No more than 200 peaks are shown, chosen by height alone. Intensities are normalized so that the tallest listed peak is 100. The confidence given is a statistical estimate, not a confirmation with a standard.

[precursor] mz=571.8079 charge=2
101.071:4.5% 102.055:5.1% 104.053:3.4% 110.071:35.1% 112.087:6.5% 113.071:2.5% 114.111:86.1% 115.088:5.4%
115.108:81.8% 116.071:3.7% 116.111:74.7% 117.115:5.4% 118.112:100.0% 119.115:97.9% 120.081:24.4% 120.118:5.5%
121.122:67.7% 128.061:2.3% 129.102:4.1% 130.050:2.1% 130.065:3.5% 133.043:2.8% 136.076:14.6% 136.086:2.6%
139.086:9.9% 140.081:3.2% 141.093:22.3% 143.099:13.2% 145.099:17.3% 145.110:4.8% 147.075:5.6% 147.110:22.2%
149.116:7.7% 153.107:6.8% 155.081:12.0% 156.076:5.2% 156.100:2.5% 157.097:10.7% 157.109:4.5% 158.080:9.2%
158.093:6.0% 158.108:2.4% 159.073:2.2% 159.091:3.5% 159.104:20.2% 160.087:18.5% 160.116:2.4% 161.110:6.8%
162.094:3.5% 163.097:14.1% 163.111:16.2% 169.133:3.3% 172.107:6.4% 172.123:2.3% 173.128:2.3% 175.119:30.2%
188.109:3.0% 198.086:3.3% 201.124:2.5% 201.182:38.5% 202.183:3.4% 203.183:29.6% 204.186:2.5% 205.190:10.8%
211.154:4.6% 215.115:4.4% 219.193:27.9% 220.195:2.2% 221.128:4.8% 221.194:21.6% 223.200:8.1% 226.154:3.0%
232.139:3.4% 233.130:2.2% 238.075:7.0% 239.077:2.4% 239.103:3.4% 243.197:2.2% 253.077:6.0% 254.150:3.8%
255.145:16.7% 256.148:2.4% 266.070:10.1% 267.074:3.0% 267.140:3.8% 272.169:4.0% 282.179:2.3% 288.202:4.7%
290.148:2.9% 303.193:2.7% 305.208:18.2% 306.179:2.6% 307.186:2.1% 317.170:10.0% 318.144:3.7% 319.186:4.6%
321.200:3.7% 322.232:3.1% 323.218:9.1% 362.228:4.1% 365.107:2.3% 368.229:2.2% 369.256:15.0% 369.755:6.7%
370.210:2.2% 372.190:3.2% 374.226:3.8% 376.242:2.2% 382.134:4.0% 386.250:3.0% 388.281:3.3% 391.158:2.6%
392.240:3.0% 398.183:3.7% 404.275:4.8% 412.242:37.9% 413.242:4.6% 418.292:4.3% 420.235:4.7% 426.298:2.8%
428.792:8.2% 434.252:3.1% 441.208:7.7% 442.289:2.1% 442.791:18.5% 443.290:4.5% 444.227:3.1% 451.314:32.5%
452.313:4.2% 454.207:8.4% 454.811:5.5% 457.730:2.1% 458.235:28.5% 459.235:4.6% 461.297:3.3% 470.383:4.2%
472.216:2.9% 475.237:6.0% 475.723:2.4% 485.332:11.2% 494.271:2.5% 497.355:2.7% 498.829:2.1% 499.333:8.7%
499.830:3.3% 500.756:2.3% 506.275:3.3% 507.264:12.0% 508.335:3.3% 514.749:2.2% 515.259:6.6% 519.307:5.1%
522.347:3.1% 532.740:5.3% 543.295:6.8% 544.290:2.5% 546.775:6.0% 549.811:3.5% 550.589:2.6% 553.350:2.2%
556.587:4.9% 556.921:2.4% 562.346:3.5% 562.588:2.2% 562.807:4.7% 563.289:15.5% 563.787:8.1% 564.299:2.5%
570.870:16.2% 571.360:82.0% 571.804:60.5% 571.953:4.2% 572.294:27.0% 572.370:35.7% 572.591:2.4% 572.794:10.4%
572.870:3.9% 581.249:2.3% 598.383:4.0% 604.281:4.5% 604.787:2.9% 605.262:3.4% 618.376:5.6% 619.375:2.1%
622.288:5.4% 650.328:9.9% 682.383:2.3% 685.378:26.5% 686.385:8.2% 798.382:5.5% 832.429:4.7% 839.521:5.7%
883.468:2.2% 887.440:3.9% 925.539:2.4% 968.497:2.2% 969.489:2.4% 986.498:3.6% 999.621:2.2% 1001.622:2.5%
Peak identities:
118.112	reporter
119.115	reporter
114.111	reporter
115.108	reporter
116.111	reporter
121.122	reporter
571.804	precursor 2+
175.119	y1
458.235	b4
685.378	y6
563.289	precursor-NH3 2+
686.385	y6 M+1
563.787	precursor-NH3 2+ M+1
441.208	b4-NH3
515.259	b5
112.087	immonium R-NH3
158.093	y1-NH3
798.382	b7
120.118	reporter
117.115	reporter
562.807	precursor-H2O 2+
459.235	b4 M+1
157.109	y1-H2O
215.115	y2-NH3
887.440	y8
986.498	y9
159.091	immonium W
232.139	y2
444.227	y8 2+
969.489	y9-NH3
968.497	b9
Proposed peptides:
#1 RVSDGPWLGR	0.85
Mods: none
Mass error: +1.8 ppm
Cleavages seen: 7 of 9
Neutral mass: 1141.601 Da
Residues whose order the peaks leave open: S3-D4, P6-W7

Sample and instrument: The sample was taken from Penaeus vannamei. The sample: material: hepatopancreas; treatment: white spot syndrome virus infection; time: 12 h post infection. Protease: trypsin. Which instrument? Q Exactive HF.